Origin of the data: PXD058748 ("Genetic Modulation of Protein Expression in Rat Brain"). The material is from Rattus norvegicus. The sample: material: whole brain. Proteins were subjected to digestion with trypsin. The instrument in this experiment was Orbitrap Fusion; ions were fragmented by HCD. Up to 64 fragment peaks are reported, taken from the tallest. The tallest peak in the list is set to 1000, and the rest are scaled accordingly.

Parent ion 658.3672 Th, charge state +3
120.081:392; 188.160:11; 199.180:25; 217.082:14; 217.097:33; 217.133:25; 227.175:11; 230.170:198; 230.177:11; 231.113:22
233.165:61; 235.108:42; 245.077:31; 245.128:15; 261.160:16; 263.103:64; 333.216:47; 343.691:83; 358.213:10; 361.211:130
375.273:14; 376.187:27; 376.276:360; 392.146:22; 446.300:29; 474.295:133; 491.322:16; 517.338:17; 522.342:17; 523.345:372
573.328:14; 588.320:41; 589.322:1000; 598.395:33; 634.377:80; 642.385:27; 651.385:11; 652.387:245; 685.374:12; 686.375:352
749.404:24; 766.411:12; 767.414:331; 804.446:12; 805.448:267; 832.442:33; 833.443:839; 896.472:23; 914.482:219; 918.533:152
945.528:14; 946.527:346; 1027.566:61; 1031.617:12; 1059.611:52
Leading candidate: [TMT6plex]-MLDPFLLFDEFK[TMT6plex] (very high, 99%)
PTMs: a TMT 6/10/11-plex tag on the N-terminus and a TMT 6/10/11-plex tag on K12; Error: +0.6 ppm
Peak assignments:
immonium F: 120.081
internal LL-CO: 199.180
internal DE-CO: 217.082
internal PF-CO: 217.133
internal LL: 227.175
cleaved tag: 230.170
internal FL-CO: 233.165
internal FD-CO: 235.108
internal DE: 245.077
internal PF: 245.128
internal FL: 261.160
internal FD: 263.103
a1: 333.216
internal PFL: 358.213
b1: 361.211
internal LFD: 376.187
y1: 376.276
internal FDE: 392.146
a2: 446.300
b2: 474.295
y2: 523.345
b3: 589.322
y3-H2O: 634.377
y3: 652.387
b4: 686.375
y4-H2O: 749.404
y4: 767.414
a5: 805.448
b5: 833.443
y5-H2O: 896.472
y5: 914.482
a6: 918.533
b6: 946.527
y6: 1027.566
a7: 1031.617
b7: 1059.611